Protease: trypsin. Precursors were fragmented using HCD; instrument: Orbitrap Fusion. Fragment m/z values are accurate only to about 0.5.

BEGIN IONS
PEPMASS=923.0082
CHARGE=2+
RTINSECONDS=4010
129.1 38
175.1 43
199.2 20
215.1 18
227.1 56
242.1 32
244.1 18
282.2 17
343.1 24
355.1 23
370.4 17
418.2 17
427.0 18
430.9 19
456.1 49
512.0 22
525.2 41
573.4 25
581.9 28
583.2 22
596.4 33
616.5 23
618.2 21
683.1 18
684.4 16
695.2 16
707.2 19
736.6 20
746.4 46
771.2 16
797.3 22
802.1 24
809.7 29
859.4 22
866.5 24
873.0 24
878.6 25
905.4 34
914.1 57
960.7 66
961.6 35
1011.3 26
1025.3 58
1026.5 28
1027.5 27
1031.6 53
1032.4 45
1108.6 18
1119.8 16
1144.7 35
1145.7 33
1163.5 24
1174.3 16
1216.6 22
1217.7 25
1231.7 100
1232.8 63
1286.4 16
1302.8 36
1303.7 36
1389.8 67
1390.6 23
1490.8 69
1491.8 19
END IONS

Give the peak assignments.
175.1 y_1; 418.2 y_3; 746.4 y_6; 859.4 y_7; 960.7 y_8; 1031.6 y_9; 1144.7 y_10; 1231.7 y_11; 616.5 y_11^2; 1302.8 y_12; 1389.8 y_13; 1490.8 y_14; 866.5 y_16^2; 227.1 b_2; 355.1 b_3; 525.2 b_5-H2O; 596.4 b_6-H2O; 684.4 b_7-NH3; 199.2 a_2; 914.1 prec-H2O^2; 961.6 y_8 13C; 1232.8 y_11 13C; 1303.7 y_12 13C; 1390.6 y_13 13C; 1491.8 y_14 13C

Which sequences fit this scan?
1) [Acetyl]-ALQTSASLATLQTVKDR | almost certain, 99%

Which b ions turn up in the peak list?
b2 and b3.

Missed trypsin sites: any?
1, C-terminal to K15.

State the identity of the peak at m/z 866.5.
m/z 866.5 = y_16^2; the last 16 residues (LQTSASLATLQTVKDR), charge 2+.